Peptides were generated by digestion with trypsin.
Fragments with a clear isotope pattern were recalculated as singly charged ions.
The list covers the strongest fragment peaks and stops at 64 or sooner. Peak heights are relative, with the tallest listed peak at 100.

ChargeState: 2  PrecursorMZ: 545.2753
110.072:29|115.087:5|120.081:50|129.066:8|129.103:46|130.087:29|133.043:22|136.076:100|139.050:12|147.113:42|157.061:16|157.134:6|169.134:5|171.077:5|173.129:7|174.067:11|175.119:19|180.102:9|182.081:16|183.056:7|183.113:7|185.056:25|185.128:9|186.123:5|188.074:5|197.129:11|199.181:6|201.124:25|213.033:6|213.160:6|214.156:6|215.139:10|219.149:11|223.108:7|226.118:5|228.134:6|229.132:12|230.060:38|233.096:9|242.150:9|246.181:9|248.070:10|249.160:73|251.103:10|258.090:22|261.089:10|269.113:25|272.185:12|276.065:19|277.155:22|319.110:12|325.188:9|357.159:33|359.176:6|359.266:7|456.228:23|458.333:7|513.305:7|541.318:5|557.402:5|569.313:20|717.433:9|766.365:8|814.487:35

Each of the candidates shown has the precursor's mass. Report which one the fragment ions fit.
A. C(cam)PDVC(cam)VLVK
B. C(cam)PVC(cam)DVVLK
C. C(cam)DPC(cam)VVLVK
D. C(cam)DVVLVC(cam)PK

C(cam)DPC(cam)VVLVK, option C.

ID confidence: near certain, 99%
Peak assignments: 129.103: y1-H2O, 147.113: y1, 814.487: y7, 130.087: y1-NH3, 133.043: a1, 276.065: b2, 248.070: a2, 246.181: y2, 717.433: y6, 458.333: y4, 359.266: y3, 557.402: y5